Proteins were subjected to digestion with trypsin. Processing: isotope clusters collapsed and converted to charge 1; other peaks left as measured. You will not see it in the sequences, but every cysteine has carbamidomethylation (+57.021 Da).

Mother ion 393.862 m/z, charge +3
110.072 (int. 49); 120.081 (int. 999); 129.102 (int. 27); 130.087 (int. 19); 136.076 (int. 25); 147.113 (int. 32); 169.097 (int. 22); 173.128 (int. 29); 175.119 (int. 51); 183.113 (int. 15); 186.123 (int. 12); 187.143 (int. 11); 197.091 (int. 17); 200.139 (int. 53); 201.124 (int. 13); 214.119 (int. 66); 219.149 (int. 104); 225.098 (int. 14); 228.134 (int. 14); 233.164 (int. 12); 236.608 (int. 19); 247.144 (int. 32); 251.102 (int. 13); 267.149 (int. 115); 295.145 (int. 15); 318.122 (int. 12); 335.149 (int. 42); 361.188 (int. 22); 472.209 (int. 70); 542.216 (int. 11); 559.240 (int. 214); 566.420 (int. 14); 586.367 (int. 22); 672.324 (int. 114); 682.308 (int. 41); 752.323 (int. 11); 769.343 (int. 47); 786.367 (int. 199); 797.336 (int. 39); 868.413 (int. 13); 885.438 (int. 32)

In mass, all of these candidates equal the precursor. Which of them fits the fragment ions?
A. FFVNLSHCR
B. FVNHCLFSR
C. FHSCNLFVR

Select A (FFVNLSHCR).

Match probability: 99%
Ions assigned: 110.07 [imm. H], 120.08 [imm. F], 173.13 [internal-LS-CO], 175.12 [y1], 183.11 [internal-LS-H2O], 186.12 [internal-VN-CO], 200.14 [internal-NL-CO], 201.12 [internal-LS], 214.12 [internal-VN], 219.15 [internal-FV-CO], 225.10 [internal-SH], 228.13 [internal-NL], 236.61 [y3²⁺], 247.14 [internal-FV], 267.15 [a2], 295.15 [b2], 318.12 [y2-NH3], 335.15 [y2], 361.19 [internal-FVN], 472.21 [y3], 542.22 [y4-NH3], 559.24 [y4], 672.32 [y5], 769.34 [y6-NH3], 786.37 [y6], 868.41 [y7-NH3], 885.44 [y7]